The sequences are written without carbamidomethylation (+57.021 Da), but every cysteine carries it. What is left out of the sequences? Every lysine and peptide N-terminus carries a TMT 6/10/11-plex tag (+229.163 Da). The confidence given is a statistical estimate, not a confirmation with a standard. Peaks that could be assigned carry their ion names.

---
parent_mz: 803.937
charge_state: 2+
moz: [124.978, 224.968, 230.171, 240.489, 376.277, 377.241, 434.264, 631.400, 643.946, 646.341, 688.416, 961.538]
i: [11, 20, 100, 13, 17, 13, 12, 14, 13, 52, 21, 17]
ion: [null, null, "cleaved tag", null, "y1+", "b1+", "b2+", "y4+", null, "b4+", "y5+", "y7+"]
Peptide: FGPDICGPGTK - 99%
Formula: C66[13C]8H117N15[15N]2O20S
Theoretical neutral mass: 1605.8591 Da
Taxon: Homo sapiens
Neutral mass: 1605.859 Da
Peptide ends: one end was not made by the enzyme
Order not fixed by the main ion series: P3-D4, I5-C6, P8-T10

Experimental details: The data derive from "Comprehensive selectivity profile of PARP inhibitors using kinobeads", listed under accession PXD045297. Derived from Homo sapiens. Lysate mix (HEK293, K-562, placenta, HepG2) incubated with kinobeads and inhibitor dose series (30 uM start, 5-fold dilution); TMT labelled, no offline fractionation, Orbitrap LC-MS/MS. Recorded for this sample: material: lysate mix of HEK293, K-562, HepG2 cells and placenta; method: kinobeads pull-down, TMT labelled. The peptides come from proteins digested with trypsin.